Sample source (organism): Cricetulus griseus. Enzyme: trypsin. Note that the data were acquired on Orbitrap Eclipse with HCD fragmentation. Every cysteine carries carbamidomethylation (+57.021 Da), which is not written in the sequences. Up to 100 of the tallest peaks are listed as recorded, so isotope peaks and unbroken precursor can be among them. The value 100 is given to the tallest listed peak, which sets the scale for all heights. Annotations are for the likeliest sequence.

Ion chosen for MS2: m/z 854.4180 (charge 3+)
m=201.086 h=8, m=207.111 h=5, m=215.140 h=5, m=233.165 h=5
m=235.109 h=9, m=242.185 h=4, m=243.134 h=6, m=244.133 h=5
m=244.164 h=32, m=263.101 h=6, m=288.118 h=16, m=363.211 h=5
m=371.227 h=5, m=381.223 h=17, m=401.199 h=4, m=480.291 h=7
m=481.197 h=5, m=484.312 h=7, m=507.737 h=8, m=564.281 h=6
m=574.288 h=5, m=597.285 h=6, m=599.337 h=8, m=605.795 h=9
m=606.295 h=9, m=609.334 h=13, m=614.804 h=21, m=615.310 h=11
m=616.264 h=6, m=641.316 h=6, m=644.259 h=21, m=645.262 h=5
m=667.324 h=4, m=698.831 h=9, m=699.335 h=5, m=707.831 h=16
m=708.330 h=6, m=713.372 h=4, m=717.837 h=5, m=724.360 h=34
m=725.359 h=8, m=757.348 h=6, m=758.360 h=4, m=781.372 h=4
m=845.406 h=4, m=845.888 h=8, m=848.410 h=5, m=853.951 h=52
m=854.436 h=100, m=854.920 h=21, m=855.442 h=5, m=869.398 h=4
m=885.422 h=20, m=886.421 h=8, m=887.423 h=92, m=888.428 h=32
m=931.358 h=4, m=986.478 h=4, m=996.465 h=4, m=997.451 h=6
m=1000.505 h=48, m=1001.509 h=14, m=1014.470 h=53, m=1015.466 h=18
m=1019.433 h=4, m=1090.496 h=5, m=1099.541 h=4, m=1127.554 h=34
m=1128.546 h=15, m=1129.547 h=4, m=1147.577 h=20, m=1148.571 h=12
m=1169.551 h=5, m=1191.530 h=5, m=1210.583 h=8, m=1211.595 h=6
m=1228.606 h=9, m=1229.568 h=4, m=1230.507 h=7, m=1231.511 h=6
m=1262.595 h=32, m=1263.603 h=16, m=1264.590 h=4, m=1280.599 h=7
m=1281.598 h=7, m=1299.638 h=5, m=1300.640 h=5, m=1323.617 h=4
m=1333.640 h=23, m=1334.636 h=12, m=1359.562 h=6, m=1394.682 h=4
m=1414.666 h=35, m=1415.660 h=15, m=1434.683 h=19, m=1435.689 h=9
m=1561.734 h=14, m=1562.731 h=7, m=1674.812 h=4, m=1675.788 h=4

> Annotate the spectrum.
m/z 244.16: y2
m/z 381.22: y3
m/z 480.29: y4
m/z 609.33: y5
m/z 724.36: y6
m/z 887.42: y7
m/z 1000.51: y8
m/z 1147.58: y9
m/z 574.29: y9++
m/z 1262.60: y10
m/z 1333.64: y11
m/z 667.32: y11++
m/z 1434.68: y12
m/z 242.19: b2
m/z 371.23: b3
m/z 484.31: b4
m/z 599.34: b5
m/z 713.37: b6
m/z 885.42: b8
m/z 1014.47: b9
m/z 507.74: b9++
m/z 1127.55: b10
m/z 564.28: b10++
m/z 1228.61: b11
m/z 614.80: b11++
m/z 1299.64: b12
m/z 1414.67: b13
m/z 707.83: b13++
m/z 1561.73: b14
m/z 781.37: b14++
m/z 1674.81: b15
m/z 363.21: y3-H2O
m/z 996.47: b9-H2O
m/z 997.45: b9-NH3
m/z 1210.58: b11-H2O
m/z 605.80: b11-H2O++
m/z 606.30: b11-NH3++
m/z 641.32: b12-H2O++
m/z 698.83: b13-H2O++
m/z 986.48: a9
m/z 848.41: parent-H2O+++
m/z 215.14: internal LT
m/z 235.11: internal DF-CO
m/z 243.13: internal IE
m/z 263.10: internal DF
m/z 288.12: internal TAD
m/z 401.20: internal LTAD
m/z 615.31: b11++ isotope
m/z 699.34: b13-H2O++ isotope
m/z 708.33: b13++ isotope
m/z 725.36: y6 isotope
m/z 886.42: b8 isotope
m/z 888.43: y7 isotope
m/z 1001.51: y8 isotope
m/z 1015.47: b9 isotope
m/z 1148.57: y9 isotope
m/z 1211.60: b11-H2O isotope
m/z 1263.60: y10 isotope
m/z 1300.64: b12 isotope
m/z 1334.64: y11 isotope
m/z 1415.66: b13 isotope
m/z 1435.69: y12 isotope
m/z 1562.73: b14 isotope

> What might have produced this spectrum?
KIEIDNGDELTADFLYDEVHPK, 0.99

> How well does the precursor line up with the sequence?
Calculated m/z 854.4184 implies an error of -0.4 ppm.

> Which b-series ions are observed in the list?
b2, b3, b4, b5, b6, b8, b9, b10, b11, b12, b13, b14 and b15.

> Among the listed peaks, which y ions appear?
y2, y3, y4, y5, y6, y7, y8, y9, y10, y11 and y12.

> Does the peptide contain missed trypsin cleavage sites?
1 left uncut: after K1.